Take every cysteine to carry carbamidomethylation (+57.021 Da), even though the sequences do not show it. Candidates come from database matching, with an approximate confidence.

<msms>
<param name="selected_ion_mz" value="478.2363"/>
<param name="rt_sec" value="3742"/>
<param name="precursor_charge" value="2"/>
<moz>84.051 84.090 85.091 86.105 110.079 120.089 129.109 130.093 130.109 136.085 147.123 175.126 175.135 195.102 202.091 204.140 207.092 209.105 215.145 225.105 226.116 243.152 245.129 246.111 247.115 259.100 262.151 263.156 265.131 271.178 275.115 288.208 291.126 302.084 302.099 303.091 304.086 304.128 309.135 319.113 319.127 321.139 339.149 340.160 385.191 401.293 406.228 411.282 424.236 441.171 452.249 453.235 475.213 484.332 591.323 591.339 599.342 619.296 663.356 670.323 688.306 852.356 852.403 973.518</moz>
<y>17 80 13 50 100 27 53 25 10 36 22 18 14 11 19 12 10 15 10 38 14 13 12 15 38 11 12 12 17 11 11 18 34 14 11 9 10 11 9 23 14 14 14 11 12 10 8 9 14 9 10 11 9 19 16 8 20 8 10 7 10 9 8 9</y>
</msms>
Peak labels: {"y2": 288.208, "y3": 401.293, "y5": 663.356, "y2-NH3": 271.178}
Proposed peptide: EYDM(ox)IIR
Posterior probability: 0.90
Modifications: oxidation on M4
Molecular formula: C41H66N10O14S
Mass error: +10.4 ppm
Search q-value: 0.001
Measured neutral mass: 954.458 Da

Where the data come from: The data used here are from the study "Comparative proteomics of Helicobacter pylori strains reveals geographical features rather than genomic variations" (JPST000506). The sample: organism: Helicobacter pylori. For digestion, trypsin was used.